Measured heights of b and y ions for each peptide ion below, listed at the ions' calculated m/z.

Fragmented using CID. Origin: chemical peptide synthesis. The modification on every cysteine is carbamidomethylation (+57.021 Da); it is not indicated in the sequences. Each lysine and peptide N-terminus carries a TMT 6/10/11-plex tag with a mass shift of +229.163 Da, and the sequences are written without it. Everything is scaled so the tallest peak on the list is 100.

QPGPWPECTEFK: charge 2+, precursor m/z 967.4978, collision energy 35
- 1576.767: 56% y11
- 1558.720: 4% b11
- 1479.714: 4% y10
- 1422.693: 8% y9
- 1411.651: 4% b10
- 1325.640: 3% y8
- 1181.561: 1% b8
- 1139.560: 63% y7
- 1042.508: 3% y6
- 1021.530: 4% b7
- 913.465: 13% y5
- 795.435: 13% b5
- 788.887: 100% y11++
- 753.434: 5% y4
- 740.361: 3% y10++
- 711.850: 7% y9++
- 663.323: 2% y8++
- 652.387: 4% y3
- 570.284: 5% y7++
- 523.344: 11% y2
- 512.303: 4% b3
- 376.276: 5% y1
- 358.229: 25% b1

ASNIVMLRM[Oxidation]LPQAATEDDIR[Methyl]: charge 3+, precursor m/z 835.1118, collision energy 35
- 1389.668: 3% y12
- 1374.780: 3% b10
- 1242.632: 2% y11
- 1158.100: 18% b19++
- 1129.548: 15% y10
- 1114.660: 3% b8
- 1102.064: 100% y19++
- 1101.558: 100% b18++
- 1058.548: 8% y18++
- 1044.045: 28% b17++
- 1032.496: 7% y9
- 1001.527: 2% y17++
- 986.531: 8% b16++
- 958.559: 4% b7
- 944.985: 16% y16++
- 922.010: 3% b15++
- 904.437: 6% y8
- 895.450: 2% y15++
- 871.486: 6% b14++
- 845.475: 4% b6
- 835.968: 3% b13++
- 833.400: 7% y7
- 800.449: 8% b12++
- 773.388: 7% y13++
- 762.363: 10% y6
- 736.420: 3% b11++
- 714.435: 9% b5
- 695.338: 23% y12++
- 687.894: 9% b10++
- 661.315: 3% y5
- 631.352: 5% b9++
- 621.820: 2% y11++
- 615.366: 6% b4
- 565.278: 5% y10++
- 557.834: 15% b8++
- 532.273: 3% y4
- 516.751: 1% y9++
- 502.282: 2% b3
- 452.722: 7% y8++
- 417.246: 7% y3
- 388.239: 2% b2
- 302.219: 32% y2
- 301.207: 1% b1

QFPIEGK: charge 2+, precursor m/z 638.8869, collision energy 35
- 919.545: 47% y6
- 901.498: 4% b6
- 844.477: 20% b5
- 772.477: 100% y5
- 715.434: 6% b4
- 675.424: 6% y4
- 602.350: 2% b3
- 562.340: 14% y3
- 505.297: 48% b2
- 460.276: 3% y6++
- 433.297: 28% y2
- 376.276: 3% y1
- 358.229: 44% b1

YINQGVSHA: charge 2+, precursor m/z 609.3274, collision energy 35
- 991.541: 80% b7
- 904.509: 100% b6
- 825.421: 4% y8
- 805.441: 30% b5
- 748.419: 15% b4
- 712.337: 6% y7
- 620.361: 11% b3
- 598.294: 3% y6
- 564.804: 28% b8++
- 506.318: 11% b2
- 470.236: 9% y5
- 413.214: 3% y4
- 393.234: 7% b1
- 314.146: 31% y3
- 227.114: 23% y2
- 207.111: 4% y4++

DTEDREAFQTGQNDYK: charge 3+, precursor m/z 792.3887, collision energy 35
- 1836.820: 2% b14
- 1607.750: 1% b12
- 1529.743: 3% y11
- 1479.691: 1% b11
- 1422.670: 1% b10
- 1400.701: 4% y10
- 1329.664: 2% y9
- 1321.622: 4% b9
- 1193.564: 4% b8
- 1182.595: 3% y8
- 1054.537: 13% y7
- 1046.495: 3% b7
- 1015.984: 30% y15++
- 1000.445: 10% b15++
- 975.458: 2% b6
- 965.461: 3% y14++
- 953.489: 15% y6
- 918.914: 84% b14++
- 900.939: 19% y13++
- 896.468: 6% y5
- 861.400: 8% b13++
- 846.415: 2% b5
- 843.426: 40% y12++
- 804.379: 9% b12++
- 768.409: 16% y4
- 765.375: 4% y11++
- 740.349: 8% b11++
- 711.839: 12% b10++
- 690.314: 53% b4
- 661.315: 18% b9++
- 654.366: 11% y3
- 597.285: 4% b8++
- 591.801: 1% y8++
- 575.287: 19% b3
- 539.339: 100% y2
- 527.772: 1% y7++
- 523.751: 3% b7++
- 488.233: 7% b6++
- 446.245: 3% b2
- 423.711: 6% b5++
- 384.708: 2% y4++
- 376.276: 13% y1
- 345.197: 11% b1

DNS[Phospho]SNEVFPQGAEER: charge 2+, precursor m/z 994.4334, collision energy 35
- 1813.748: 6% b14
- 1684.705: 3% b13
- 1643.670: 9% y14
- 1555.663: 2% b12
- 1529.627: 3% y13
- 1427.604: 5% b10
- 1362.628: 30% y12
- 1275.596: 8% y11
- 1202.493: 50% b8
- 1161.553: 9% y10
- 1055.424: 30% b7
- 1032.511: 22% y9
- 956.356: 20% b6
- 933.442: 65% y8
- 827.313: 7% b5
- 822.339: 3% y14++
- 786.374: 100% y7
- 765.317: 4% y13++
- 713.270: 2% b4
- 689.321: 5% y6
- 626.238: 2% b3
- 581.280: 2% y10++
- 561.263: 11% y5
- 516.759: 1% y9++
- 504.241: 4% y4
- 459.240: 5% b2
- 433.204: 5% y3
- 345.197: 20% b1
- 304.162: 4% y2

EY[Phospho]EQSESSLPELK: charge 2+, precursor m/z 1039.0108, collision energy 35
- 1718.809: 2% y12
- 1701.746: 9% b12
- 1588.662: 8% b11
- 1475.779: 2% y11
- 1362.566: 11% b9
- 1346.736: 7% y10
- 1249.482: 1% b8
- 1218.678: 9% y9
- 1162.450: 5% b7
- 1131.646: 5% y8
- 1075.418: 15% b6
- 1002.603: 21% y7
- 946.376: 2% b5
- 915.571: 11% y6
- 859.908: 4% y12++
- 859.344: 11% b4
- 828.539: 14% y5
- 731.285: 10% b3
- 715.455: 100% y4
- 618.402: 3% y3
- 602.242: 4% b2
- 489.360: 19% y2
- 376.276: 15% y1
- 359.213: 3% b1

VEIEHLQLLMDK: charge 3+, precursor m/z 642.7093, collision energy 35
- 1089.654: 2% y7
- 976.570: 8% y6
- 950.551: 7% b6
- 848.511: 19% y5
- 837.467: 12% b5
- 775.926: 14% b11++
- 735.427: 34% y4
- 734.923: 2% y10++
- 718.413: 5% b10++
- 700.408: 15% b4
- 652.892: 15% b9++
- 622.343: 48% y3
- 613.860: 3% y8++
- 596.350: 90% b8++
- 571.365: 3% b3
- 545.331: 2% y7++
- 539.808: 100% b7++
- 491.303: 21% y2
- 475.779: 14% b6++
- 458.281: 2% b2
- 419.237: 33% b5++
- 376.276: 17% y1

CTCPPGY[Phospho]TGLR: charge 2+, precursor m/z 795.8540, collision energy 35
- 1416.589: 10% b10
- 1303.505: 4% b9
- 1246.484: 3% b8
- 1201.507: 10% y10
- 1145.436: 4% b7
- 1100.459: 4% y9
- 940.429: 67% y8
- 902.406: 3% b6
- 845.385: 2% b5
- 843.376: 9% y7
- 748.332: 9% b4
- 746.323: 100% y6
- 689.302: 2% y5
- 651.279: 51% b3
- 601.257: 1% y10++
- 550.733: 1% y9++
- 491.249: 8% b2
- 470.718: 1% y8++
- 446.272: 3% y4
- 390.201: 9% b1
- 345.224: 7% y3
- 288.203: 1% y2

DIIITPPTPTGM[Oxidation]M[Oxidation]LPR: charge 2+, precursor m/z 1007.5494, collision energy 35
- 1556.818: 5% y14
- 1443.733: 14% y13
- 1330.649: 27% y12
- 1229.602: 91% y11
- 1132.549: 5% y10
- 1080.650: 5% b8
- 934.448: 9% y8
- 785.497: 100% b5
- 684.449: 50% b4
- 571.365: 41% b3
- 458.281: 18% b2
- 345.197: 14% b1